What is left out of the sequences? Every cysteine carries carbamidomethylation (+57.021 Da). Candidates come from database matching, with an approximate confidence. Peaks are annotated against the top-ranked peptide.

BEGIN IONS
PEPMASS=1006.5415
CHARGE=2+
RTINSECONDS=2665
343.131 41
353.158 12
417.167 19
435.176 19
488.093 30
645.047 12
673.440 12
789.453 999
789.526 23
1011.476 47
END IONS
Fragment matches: 789.453 (y7)
Hits:
#1 NYLSSMLNTAKQKASSLR	low

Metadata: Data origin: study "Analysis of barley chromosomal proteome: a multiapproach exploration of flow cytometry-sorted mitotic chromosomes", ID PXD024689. The sample is from Hordeum vulgare. Digest: trypsin. The mass spectrometer was maXis.